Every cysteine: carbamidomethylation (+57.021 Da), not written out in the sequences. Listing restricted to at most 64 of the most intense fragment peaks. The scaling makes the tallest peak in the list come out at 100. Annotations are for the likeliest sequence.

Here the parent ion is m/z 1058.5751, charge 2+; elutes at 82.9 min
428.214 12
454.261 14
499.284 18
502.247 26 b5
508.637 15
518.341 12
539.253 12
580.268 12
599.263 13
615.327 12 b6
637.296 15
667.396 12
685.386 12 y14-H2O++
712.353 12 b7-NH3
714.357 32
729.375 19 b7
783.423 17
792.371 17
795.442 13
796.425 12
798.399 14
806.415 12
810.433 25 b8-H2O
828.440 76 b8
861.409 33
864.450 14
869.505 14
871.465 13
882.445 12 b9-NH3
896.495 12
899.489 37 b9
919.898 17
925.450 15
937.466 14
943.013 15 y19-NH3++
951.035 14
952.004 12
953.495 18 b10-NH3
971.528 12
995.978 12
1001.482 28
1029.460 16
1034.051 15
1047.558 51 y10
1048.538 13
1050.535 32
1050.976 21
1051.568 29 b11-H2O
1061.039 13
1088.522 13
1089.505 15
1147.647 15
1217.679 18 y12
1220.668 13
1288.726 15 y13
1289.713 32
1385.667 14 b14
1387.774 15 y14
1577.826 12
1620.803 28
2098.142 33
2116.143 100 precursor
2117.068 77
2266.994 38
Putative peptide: TIASELNVAAVDSNLTLAVSK - strong, 90%
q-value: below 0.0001; Protein's organism: Bos taurus

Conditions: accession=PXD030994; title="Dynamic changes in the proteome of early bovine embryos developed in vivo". Sample: Bos taurus. Protease for the digest: trypsin. Data acquired on timsTOF Pro.